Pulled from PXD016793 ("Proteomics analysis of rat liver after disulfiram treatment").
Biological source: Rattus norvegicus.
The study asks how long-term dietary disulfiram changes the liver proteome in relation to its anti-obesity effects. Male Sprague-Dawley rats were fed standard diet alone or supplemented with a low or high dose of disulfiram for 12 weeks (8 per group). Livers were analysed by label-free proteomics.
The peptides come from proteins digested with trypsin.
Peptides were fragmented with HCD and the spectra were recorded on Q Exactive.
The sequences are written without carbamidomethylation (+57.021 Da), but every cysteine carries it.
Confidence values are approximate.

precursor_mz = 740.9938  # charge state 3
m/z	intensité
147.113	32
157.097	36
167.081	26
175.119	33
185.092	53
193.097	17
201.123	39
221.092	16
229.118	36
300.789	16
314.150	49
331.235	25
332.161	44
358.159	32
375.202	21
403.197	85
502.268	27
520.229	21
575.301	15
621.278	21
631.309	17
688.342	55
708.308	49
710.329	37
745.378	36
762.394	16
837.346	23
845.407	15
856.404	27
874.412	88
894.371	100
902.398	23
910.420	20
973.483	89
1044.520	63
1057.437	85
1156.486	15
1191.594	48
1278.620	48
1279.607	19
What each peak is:
| m/z | ion |
|---|---|
| 175.12 | y1 |
| 520.23 | y4 |
| 621.28 | y5 |
| 708.31 | y6 |
| 837.35 | y7 |
| 874.41 | a9 |
| 894.37 | y8 |
| 902.40 | b9 |
| 1057.44 | y9 |
Proposed peptide: SAVEQACVGYVYGESTCGQR [90%]
Formula: C91H141N27O34S2 | Calculated mass: 2219.9576 Da | Matched intensity: 29% | Bonds covered: 8 of 19 | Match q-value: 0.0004 | Precursor neutral mass: 2219.960 Da | Order not fixed by the main ion series: S1-G9, Y10-V11, C17-Q19